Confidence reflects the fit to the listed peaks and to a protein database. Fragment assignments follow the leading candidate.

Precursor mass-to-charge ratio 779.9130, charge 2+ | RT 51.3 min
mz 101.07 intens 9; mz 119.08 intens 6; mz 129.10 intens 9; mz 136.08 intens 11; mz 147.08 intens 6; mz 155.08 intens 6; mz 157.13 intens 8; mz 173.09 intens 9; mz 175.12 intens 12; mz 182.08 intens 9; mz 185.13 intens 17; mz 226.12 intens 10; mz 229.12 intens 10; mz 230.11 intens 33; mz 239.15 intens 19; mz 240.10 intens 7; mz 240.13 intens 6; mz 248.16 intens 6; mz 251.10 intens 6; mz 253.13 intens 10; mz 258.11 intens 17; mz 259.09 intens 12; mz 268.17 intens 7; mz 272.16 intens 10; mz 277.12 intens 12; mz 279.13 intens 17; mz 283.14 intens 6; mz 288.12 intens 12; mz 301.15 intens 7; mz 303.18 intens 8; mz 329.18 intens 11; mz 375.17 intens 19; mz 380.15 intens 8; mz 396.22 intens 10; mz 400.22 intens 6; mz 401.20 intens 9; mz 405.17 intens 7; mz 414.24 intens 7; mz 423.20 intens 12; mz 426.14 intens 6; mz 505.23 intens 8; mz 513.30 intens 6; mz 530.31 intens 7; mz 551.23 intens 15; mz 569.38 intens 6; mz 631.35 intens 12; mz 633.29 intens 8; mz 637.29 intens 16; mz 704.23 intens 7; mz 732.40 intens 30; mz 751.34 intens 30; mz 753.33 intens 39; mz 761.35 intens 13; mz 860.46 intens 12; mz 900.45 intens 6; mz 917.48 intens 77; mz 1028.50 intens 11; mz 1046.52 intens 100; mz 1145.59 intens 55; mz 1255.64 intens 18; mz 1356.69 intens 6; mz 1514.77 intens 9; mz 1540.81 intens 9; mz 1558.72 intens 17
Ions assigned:
mz,ion
101.07,Imm-Q
155.08,int AT-H2O
157.13,a2
173.09,int AT
175.12,y1
185.13,b2
229.12,int VE
230.11,int TQ
268.17,b3-H2O
283.14,int ATQ-H2O
301.15,int ATQ
303.18,y2
329.18,int TQV
396.22,b4-H2O
400.22,int ATQV
414.24,b4
513.30,b5
530.31,y4
631.35,y5
732.40,y6
860.46,y7
900.45,y8-NH3
917.48,y8
1028.50,y9-H2O
1046.52,y9
1145.59,y10
1255.64,y11-H2O
1356.69,y12-H2O
Peptide candidates:
1. LATQVEGQTTNLQR | 0.99
Molecular formula: C64H111N21O24
Mass error: +0.2 ppm
Matched intensity: 55%
Bond coverage: 10 of 13
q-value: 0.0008
From protein: Junction plakoglobin (Jup, Q02257)
Protein positions: 102-115
Species: Mus musculus

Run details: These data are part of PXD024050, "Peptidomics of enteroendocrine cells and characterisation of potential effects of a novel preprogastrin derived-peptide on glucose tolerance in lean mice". Taxon: Mus musculus. Protease digestion: not performed. For these measurements the instrument was Q Exactive.